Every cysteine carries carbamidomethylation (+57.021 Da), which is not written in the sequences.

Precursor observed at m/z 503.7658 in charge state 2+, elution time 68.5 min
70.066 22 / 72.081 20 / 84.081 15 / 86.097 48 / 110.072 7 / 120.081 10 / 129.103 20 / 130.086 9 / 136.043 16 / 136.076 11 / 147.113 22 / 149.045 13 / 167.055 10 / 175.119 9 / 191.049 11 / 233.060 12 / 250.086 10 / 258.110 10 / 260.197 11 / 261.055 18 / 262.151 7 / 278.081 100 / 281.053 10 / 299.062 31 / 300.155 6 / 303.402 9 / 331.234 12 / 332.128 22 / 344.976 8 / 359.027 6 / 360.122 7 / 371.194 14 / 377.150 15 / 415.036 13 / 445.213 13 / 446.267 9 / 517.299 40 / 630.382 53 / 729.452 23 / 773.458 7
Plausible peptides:
1. M[Dioxidation]NVLADALK (strong, 85%)
Chemical formula: C42H75N11O15S
Calculated monoisotopic mass: 1005.5165 Da
Mass error: +0.6 ppm
Explained intensity: 66%
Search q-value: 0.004
Organism: Homo sapiens
Observed mass: 1005.517 Da
Order taken from the database: M1-N2, A5-D6
Fragment assignments: imm V = 72.081; imm K-NH3 = 84.081; imm L/I = 86.097; y1-H2O = 129.103; y1-NH3 = 130.086; a1 = 136.043; y1 = 147.113; a2 = 250.086; internal ADA = 258.110; y2 = 260.197; b2-NH3 = 261.055; b2 = 278.081; internal LAD = 300.155; y3 = 331.234; b3-NH3 = 360.122; internal LADA = 371.194; b3 = 377.150; y5 = 517.299; y6 = 630.382; y7 = 729.452

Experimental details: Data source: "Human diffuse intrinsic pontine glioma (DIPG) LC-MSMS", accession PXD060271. The origin of the sample is Homo sapiens. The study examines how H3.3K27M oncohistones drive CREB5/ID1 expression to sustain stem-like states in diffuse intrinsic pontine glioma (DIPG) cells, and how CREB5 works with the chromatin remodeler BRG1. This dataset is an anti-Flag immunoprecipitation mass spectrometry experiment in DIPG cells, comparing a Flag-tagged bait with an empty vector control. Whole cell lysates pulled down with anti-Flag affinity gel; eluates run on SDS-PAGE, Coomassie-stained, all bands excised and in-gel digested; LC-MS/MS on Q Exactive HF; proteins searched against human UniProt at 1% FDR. Proteolysis was carried out with trypsin. Instrument and fragmentation method: Q Exactive HF, HCD.